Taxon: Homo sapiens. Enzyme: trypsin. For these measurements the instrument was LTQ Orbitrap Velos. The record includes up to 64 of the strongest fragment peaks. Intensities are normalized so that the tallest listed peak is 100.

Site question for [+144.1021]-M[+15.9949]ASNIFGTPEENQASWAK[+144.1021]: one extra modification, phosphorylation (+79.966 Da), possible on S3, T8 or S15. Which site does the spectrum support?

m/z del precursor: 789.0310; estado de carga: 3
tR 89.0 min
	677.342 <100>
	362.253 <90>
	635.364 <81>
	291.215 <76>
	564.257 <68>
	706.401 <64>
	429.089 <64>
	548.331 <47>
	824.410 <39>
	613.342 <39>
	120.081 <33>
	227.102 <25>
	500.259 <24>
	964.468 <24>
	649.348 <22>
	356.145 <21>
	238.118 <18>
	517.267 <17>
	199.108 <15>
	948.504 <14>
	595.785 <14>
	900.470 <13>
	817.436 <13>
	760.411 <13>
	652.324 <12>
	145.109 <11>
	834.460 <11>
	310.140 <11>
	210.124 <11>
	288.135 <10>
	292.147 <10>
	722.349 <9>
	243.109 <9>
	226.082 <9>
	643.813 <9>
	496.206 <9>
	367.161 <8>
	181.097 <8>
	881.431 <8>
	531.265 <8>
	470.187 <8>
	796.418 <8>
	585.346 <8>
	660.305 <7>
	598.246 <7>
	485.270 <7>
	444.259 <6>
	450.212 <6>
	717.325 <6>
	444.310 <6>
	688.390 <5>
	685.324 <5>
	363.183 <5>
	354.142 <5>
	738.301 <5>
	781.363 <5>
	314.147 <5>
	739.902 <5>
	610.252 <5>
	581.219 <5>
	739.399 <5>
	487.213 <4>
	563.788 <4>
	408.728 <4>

T8 bears the modification, and the peptide is [+144.1021]-M[+15.9949]ASNIFGT[+79.9663]PEENQASWAK[+144.1021]. T8 fits b4 at 564.257, b5 at 677.342 and b6 at 824.410; the alternative, S3, fails to. Ion(s) y4 at 635.364, y5 at 706.401 and y7 at 948.504: match for T8, no match for S15.

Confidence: 0.99
Ion assignments: 120.081 [imm(F)] | 145.109 [whole tag] | 199.108 [internal PE-CO] | 227.102 [internal PE] | 243.109 [internal NQ] | 291.215 [y1] | 292.147 [b1] | 314.147 [internal NQA] | 356.145 [internal PEE] | 362.253 [y2] | 363.183 [b2] | 408.728 [y6-H2O²⁺] | 450.212 [b3] | 470.187 [internal PEEN] | 500.259 [b4-CH4SO] | 548.331 [y3] | 564.257 [b4] | 598.246 [internal PEENQ] | 613.342 [b5-CH4SO] | 635.364 [y4] | 643.813 [y10-NH3²⁺] | 649.348 [a5] | 652.324 [y10²⁺] | 677.342 [b5] | 688.390 [y5-H2O] | 706.401 [y5] | 722.349 [y12-H3PO4²⁺] | 760.411 [b6-CH4SO] | 796.418 [a6] | 817.436 [y6-NH3] | 824.410 [b6] | 834.460 [y6] | 881.431 [b7] | 948.504 [y7] | 964.468 [b8-H3PO4]